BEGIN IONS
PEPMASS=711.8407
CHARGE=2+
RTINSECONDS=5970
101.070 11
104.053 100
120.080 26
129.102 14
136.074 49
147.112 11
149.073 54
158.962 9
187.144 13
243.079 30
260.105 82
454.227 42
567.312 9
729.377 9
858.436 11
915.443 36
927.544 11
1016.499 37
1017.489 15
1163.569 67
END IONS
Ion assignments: 147.112 -> y(1) +K, 454.227 -> y(4) +SGY, 567.312 -> y(5) +I, 858.436 -> y(7) +YQ, 1016.499 -> y(9) +TG, 1163.569 -> y(10) +F, 260.105 -> b(2) +MQ, 129.102 -> y(1)-H2O, 243.079 -> b(2)-NH3, 101.070 -> immonium Q, 104.053 -> immonium M, 120.080 -> immonium F, 136.074 -> immonium Y
First choice: MQFTGYQISGYK
Probability: 99%
Modified residues: none | Calculated monoisotopic mass: 1421.6649 Da | Precursor mass error: +1.3 ppm | Share of listed intensity explained: 77% | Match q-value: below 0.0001 | Protein: GID complex substrate-recognition subunit 4 (VID24, P38263) | Organism: Saccharomyces cerevisiae | Precursor neutral mass: 1421.667 Da

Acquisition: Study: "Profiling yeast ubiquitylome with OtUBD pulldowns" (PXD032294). Material from Saccharomyces cerevisiae was analysed. The sample: material: whole cell lysate, affinity pulldown eluate; medium: YPD; time: mid-exponential phase. Cleaved with trypsin. Instrument of acquisition: Q Exactive.